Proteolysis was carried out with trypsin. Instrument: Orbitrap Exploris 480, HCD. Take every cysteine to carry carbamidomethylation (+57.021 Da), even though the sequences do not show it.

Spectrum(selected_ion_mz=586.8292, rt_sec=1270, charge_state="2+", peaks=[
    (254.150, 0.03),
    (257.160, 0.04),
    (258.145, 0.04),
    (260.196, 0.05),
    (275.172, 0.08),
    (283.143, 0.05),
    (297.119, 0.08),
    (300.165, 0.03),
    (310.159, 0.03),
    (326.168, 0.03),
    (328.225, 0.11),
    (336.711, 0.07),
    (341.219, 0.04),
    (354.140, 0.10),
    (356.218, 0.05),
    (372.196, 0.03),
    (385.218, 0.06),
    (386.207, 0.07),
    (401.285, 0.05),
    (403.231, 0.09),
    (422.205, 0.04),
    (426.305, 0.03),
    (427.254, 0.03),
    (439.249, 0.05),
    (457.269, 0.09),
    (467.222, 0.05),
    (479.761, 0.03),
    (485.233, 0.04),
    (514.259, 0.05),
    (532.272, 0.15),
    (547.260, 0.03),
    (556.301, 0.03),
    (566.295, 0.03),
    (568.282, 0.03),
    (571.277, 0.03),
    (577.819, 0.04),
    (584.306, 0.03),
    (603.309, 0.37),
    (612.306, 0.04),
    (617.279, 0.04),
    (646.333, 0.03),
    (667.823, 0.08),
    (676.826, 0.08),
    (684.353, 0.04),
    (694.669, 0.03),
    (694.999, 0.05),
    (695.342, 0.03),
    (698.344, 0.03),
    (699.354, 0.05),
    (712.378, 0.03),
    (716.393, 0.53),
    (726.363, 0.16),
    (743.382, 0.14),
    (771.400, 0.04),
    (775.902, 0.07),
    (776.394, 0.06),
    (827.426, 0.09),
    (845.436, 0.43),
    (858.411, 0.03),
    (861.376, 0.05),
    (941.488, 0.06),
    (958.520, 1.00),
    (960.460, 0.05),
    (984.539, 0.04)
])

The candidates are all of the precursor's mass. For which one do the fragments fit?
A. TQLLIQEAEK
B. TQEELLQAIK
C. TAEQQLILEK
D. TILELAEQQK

The answer is D. Matches among the b and y ions: 0 for A, 1 for B, 0 for C and 10 for D.

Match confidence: 0.99
Peak annotations: y2-18 = 257.160; y2-17 = 258.145; y2 = 275.172; b3 = 328.225; internal-ILE = 356.218; y3-18 = 385.218; y3-17 = 386.207; y3 = 403.231; internal-LELA = 427.254; b4 = 457.269; y8(2+) = 479.761; y4-18 = 514.259; y4 = 532.272; p-18(2+) = 577.819; y5 = 603.309; y6 = 716.393; y7-18 = 827.426; y7 = 845.436; y8-17 = 941.488; y8 = 958.520